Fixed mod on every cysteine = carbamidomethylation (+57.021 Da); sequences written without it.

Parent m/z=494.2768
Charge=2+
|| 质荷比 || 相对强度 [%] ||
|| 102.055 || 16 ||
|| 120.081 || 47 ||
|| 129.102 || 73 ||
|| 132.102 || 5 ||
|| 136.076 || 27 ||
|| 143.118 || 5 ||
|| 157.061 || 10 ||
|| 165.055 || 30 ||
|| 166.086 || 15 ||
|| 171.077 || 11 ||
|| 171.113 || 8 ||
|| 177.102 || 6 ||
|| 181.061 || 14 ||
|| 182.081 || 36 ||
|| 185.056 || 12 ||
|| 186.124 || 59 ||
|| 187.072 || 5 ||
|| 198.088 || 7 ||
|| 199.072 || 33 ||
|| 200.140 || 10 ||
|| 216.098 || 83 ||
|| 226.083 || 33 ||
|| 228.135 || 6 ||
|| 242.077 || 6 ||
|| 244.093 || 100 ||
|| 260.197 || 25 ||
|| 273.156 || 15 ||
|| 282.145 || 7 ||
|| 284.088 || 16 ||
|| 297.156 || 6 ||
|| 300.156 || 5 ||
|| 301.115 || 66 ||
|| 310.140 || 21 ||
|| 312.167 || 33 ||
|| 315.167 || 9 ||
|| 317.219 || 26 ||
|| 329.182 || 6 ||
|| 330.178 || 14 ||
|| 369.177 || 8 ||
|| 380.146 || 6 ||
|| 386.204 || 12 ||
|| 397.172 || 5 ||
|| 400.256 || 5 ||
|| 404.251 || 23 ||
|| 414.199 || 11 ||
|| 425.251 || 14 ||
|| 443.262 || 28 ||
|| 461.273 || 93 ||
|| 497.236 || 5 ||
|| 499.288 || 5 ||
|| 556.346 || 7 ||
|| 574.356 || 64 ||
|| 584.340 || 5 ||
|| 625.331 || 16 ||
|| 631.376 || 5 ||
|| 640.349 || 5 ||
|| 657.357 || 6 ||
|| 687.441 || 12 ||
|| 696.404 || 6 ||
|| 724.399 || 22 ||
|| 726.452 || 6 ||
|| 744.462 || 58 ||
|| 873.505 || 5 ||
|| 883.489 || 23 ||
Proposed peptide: NEGLLGSGKL (confidence 0.99)
PTMs: none
Theoretical neutral mass: 986.5397 Da
Error: -0.6 ppm
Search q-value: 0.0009
Protein: Galectin (lec-5, G5EFI4)
Protein's organism: Caenorhabditis elegans
Precursor neutral mass: 986.539 Da
Order not fixed by the main ion series: none
Marked peaks:
132.102 y1 +L
260.197 y2 +K
317.219 y3 +G
404.251 y4 +S
461.273 y5 +G
574.356 y6 +L
687.441 y7 +L
744.462 y8 +G
873.505 y9 +E
244.093 b2 +NE
301.115 b3 +G
414.199 b4 +L
443.262 y5-H2O
556.346 y6-H2O
726.452 y8-H2O
226.083 b2-H2O
284.088 b3-NH3
397.172 b4-NH3
216.098 a2
386.204 a4
143.118 internal GL-CO
171.113 internal GL
186.124 internal GK
187.072 internal EG
273.156 internal SGK
282.145 internal EGL-H2O
300.156 internal EGL
315.167 internal LGSG
330.178 internal GSGK
102.055 E immonium

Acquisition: The sample was sourced from Caenorhabditis elegans. Recorded for this sample: strain: syp-4::ha(ie29); gfp::cosa-1(meIs8); genotype: HA-tagged SYP-4, GFP-tagged COSA-1; material: meiotic nuclei from germline; time: young adult (48 hours after L1); medium: peptone-enriched nematode growth medium with E. coli OP50; treatment: bait: anti-HA antibody (SYP-4::HA); extract: anti-HA immunoprecipitation, in-gel digestion. Digested with chymotrypsin.